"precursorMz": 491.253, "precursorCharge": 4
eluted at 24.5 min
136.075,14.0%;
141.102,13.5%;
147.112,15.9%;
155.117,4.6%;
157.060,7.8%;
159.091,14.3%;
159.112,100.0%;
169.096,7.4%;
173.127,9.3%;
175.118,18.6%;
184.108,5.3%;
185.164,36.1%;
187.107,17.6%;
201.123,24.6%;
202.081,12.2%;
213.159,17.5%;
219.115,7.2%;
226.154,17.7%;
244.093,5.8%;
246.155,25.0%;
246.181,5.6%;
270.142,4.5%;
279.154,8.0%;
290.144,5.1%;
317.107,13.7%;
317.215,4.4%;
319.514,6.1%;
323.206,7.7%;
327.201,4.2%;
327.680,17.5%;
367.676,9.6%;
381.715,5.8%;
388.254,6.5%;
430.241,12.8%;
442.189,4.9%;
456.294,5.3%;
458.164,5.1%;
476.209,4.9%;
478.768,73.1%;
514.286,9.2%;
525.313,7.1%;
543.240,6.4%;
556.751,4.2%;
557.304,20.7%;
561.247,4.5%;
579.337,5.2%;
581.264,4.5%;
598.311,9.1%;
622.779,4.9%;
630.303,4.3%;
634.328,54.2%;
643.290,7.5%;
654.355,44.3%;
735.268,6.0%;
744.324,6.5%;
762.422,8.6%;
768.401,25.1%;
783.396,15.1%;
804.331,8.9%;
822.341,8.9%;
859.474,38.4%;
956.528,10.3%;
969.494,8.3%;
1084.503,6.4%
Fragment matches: 175.118: y1 | 319.514: y8³⁺ | 323.206: internal PPK | 327.201: internal KPT | 381.715: y6²⁺ | 430.241: y7²⁺ | 442.189: b4-H2O | 478.768: y8²⁺ | 514.286: y9²⁺ | 543.240: b5-H2O | 561.247: b5 | 634.328: y5 | 762.422: y6 | 804.331: b8-H2O | 822.341: b8 | 859.474: y7 | 956.528: y8
Call: KDESTSSSLAPPKPTNFR
Posterior probability: 90%
Runners-up: none
Calculated mass: 1960.9854 Da | Intensity explained: 31% | Bond coverage: 8 of 17 | From protein: Uncharacterized protein (PHATR_46709, B5Y3J3) | Taxon: Phaeodactylum tricornutum | Precursor neutral mass: 1960.983 Da
Looks chimeric with: SVSNDWEEHAAVK, charge 3, m/z 491.23; its peaks: 147.112: y1 | 187.107: b2 | 246.181: y2 | 317.215: y3 | 388.254: y4 | 525.313: y5 | 654.355: y6 | 783.396: y7 | 1084.503: y9

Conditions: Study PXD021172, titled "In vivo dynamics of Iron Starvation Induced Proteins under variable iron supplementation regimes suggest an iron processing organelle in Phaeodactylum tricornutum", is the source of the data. The sample under study is from Phaeodactylum tricornutum. The sample: material: cells. Peptides were generated by digestion with trypsin. MS instrument: Q Exactive Plus.